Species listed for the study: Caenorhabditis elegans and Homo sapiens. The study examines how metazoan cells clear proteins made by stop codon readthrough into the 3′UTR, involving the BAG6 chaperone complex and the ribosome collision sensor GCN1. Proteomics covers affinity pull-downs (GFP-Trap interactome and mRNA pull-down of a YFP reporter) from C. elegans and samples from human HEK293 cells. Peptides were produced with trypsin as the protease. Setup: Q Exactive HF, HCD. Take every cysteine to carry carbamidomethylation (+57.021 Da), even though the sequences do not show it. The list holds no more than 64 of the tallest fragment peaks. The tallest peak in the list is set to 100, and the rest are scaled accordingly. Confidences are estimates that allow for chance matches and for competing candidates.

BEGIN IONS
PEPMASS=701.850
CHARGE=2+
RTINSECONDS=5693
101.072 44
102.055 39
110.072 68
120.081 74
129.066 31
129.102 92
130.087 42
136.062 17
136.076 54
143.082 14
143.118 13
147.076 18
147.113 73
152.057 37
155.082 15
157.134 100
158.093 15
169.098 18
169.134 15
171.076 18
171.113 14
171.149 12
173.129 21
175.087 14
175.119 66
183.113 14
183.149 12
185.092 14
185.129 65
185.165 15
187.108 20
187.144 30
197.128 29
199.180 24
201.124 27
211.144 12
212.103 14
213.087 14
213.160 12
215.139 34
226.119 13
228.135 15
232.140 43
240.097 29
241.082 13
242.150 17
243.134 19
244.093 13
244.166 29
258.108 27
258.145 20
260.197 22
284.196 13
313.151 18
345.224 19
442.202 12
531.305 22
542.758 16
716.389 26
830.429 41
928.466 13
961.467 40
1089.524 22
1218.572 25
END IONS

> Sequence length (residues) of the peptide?
12 amino acid residues.

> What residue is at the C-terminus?
Arginine, symbol R.

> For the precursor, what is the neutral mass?
From (m/z − 1.00728) × 2 we get 1401.685 Da.

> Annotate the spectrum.
y1: 175.119
y2: 232.140
y3: 345.224
y4: 531.305
y6: 716.389
y7: 830.429
y8: 961.467
y9: 1089.524
y10: 1218.572
b2: 185.129
y1-17: 158.093
a2: 157.134
Q immonium: 101.072
E immonium: 102.055

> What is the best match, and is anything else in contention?
AIEQMNGQWLGR
ID confidence: 99%
Also possible: nothing close